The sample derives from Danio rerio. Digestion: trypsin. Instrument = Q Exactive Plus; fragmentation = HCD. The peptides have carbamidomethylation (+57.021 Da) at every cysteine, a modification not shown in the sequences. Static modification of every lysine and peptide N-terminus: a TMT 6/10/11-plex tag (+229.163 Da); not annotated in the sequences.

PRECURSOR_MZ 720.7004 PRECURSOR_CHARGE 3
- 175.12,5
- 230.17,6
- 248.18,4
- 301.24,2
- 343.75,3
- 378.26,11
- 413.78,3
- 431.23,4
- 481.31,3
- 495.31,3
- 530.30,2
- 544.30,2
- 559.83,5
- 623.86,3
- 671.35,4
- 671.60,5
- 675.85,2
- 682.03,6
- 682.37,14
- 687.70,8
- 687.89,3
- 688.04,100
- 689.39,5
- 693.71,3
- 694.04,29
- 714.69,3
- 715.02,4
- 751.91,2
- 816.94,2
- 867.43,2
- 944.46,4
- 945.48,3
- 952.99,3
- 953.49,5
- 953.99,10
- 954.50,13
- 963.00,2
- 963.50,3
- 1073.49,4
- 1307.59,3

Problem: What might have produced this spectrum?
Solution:
1) VKS(+79.97)AYEQQQEQQR, confident, 99%

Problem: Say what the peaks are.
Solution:
175.12: y1
230.17: intact tag
301.24: a1
343.75: b2 2+
378.26: b3-H3PO4 2+
413.78: b4-H3PO4 2+
431.23: y3
495.31: b5-H3PO4 2+
544.30: b5 2+
559.83: b6-H3PO4 2+
623.86: b7-H3PO4 2+
687.89: b8-H3PO4 2+
688.04: precursor-H3PO4 3+
714.69: precursor-H2O 3+
715.02: precursor-NH3 3+
751.91: b9-H3PO4 2+
867.43: y12-H3PO4 2+
944.46: y7
1073.49: y8
1307.59: y10

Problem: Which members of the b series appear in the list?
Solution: b2 and b5.